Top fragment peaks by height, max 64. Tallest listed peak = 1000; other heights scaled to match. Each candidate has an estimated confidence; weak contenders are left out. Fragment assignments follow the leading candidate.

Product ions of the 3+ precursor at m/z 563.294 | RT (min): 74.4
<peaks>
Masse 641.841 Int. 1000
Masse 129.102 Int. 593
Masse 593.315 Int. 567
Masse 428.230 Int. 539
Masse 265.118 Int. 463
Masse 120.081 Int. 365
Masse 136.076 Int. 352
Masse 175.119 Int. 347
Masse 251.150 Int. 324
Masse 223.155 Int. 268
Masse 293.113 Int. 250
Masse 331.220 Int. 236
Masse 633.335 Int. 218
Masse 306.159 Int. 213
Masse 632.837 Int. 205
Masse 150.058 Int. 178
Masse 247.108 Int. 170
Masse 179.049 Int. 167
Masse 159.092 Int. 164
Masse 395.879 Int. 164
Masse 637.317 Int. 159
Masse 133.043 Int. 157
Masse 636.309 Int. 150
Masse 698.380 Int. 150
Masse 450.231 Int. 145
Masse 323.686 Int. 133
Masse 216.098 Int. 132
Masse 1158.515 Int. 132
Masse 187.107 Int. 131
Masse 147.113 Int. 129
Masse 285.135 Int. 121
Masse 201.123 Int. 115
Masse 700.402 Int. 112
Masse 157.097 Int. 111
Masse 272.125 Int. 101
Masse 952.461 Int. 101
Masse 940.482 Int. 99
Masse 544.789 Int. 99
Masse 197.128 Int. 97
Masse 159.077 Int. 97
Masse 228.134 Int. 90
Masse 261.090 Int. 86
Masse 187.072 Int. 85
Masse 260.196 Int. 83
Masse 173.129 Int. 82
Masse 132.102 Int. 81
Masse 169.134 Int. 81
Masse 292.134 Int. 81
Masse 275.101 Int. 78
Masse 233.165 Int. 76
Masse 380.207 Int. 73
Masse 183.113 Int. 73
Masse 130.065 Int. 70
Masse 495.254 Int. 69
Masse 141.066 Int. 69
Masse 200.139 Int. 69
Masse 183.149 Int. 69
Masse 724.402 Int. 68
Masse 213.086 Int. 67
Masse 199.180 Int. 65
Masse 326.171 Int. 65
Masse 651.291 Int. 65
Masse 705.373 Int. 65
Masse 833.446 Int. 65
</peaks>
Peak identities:
y1 +R	175.12
y2 +R	331.22
y5^2 +VTD	323.69
y8^2 +EVD	495.25
y9^2 +V	544.79
y10^2 +P	593.32
y11^2 +P	641.84
y11^3	428.23
y12^2 +I	698.38
b2 +EY	293.11
y11-H2O^2	632.84
b2-H2O	275.10
a2	265.12
int PV-CO	169.13
int VT-CO	173.13
int VT-H2O	183.11
int PV	197.13
int VT	201.12
int PVE	326.17
int PPVEVD	637.32
immonium Y	136.08
y11-H2O^2 iso1	633.34
Possible peptides:
  EYIPPVEVDVTDRR	0.99
Modifications: none; Molecular formula: C74H118N20O25; Theoretical neutral mass: 1686.8577 Da; Matched intensity: 49%; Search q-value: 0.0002; Taxon: Nematostella vectensis; Measured neutral mass: 1686.860 Da; Order not fixed by the main ion series: E1-Y2, E7-D9, V10-D12

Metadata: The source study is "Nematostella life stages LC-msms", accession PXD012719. The specimen is from Nematostella vectensis. Proteins were digested with trypsin. Acquisition: HCD on Q Exactive.